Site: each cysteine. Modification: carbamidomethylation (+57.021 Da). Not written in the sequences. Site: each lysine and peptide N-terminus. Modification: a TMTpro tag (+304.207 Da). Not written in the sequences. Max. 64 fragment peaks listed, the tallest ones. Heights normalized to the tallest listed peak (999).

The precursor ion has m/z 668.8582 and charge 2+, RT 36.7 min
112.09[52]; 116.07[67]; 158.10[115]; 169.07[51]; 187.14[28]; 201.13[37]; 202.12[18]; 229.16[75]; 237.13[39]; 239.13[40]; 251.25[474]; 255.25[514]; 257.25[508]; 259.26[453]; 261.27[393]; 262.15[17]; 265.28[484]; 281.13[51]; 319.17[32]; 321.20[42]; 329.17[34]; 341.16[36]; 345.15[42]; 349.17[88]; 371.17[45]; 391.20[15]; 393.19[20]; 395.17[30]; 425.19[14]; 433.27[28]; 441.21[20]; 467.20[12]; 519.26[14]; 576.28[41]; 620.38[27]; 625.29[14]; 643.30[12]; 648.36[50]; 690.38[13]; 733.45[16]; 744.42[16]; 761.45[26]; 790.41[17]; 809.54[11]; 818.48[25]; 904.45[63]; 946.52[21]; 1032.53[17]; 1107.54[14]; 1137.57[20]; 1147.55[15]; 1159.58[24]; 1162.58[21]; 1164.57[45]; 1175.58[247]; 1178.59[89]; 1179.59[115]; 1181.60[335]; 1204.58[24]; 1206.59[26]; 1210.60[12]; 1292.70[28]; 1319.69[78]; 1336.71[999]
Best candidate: QNTLGQESR - 90%
Calculated mass: 1335.7067 Da
Precursor error: -3.7 ppm
Share of listed intensity explained: 22%
Bond coverage: 8 of 8
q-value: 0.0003
Measured neutral mass: 1335.702 Da
Stretches of unproven order: none
Assigned peaks: 1336.71 is p; 904.45 is y8; 648.36 is b3; 576.28 is y5; 433.27 is b1; 620.38 is a3; 761.45 is b4; 818.48 is b5; 946.52 is b6; 1162.58 is b8; 262.15 is y2; 790.41 is y7; 744.42 is b4-NH3; 391.20 is y3; 519.26 is y4

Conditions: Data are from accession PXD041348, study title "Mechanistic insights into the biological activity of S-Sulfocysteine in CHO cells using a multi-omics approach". Sample organism: Cricetulus griseus. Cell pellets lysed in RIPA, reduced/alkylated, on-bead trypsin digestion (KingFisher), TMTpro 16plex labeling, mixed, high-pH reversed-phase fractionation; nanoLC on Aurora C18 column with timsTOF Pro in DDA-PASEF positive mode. Experimental condition: run type: fraction series; strain: CHO-K1 GS; material: cells; extract: tryptic peptides, high pH reversed-phase fraction; fraction: fraction 1. Proteins were cut into peptides with trypsin. Mass spectrometer used: timsTOF Pro.